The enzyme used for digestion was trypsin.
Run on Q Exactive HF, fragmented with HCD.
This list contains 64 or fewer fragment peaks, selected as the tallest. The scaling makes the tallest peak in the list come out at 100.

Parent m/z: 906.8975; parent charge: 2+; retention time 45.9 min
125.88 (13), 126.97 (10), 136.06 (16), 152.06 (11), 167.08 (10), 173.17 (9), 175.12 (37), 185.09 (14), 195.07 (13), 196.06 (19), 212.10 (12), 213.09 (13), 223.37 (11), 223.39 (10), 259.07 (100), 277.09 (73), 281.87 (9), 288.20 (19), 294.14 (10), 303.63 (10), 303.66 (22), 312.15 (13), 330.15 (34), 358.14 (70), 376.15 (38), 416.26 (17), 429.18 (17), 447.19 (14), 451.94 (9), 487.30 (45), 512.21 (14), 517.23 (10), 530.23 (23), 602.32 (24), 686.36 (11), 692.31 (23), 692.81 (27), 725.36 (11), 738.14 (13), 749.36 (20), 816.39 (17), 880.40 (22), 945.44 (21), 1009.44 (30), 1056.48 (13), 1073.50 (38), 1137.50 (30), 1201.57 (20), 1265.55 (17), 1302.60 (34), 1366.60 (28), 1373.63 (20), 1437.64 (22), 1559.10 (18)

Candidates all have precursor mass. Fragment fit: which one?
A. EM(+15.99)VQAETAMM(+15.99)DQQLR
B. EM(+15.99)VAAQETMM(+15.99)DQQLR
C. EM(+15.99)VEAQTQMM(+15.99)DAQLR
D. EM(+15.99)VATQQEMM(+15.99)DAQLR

Candidate D.

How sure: high
Next best: EM(+15.99)VATQQEM(+15.99)MDAQLR [very low]
Peak annotations for the first candidate: y1+ = 175.12, y2+ = 288.20, y3+ = 416.26, y4+ = 487.30, y5+ = 602.32, y6+ = 749.36, y7+ = 880.40, y8+ = 1009.44, y9+ = 1137.50, y10+ = 1265.55, y11+ = 1366.60, y12+ = 1437.64, b2+ = 277.09, b3+ = 376.15, b4+ = 447.19, y8-CH4SO+ = 945.44, y9-CH4SO+ = 1073.50, y10-CH4SO+ = 1201.57, y11-CH4SO+ = 1302.60, b2-CH4SO+ = 213.09, b2-H2O+ = 259.07, b3-CH4SO+ = 312.15, b3-H2O+ = 358.14, b4-H2O+ = 429.18, b5-H2O+ = 530.23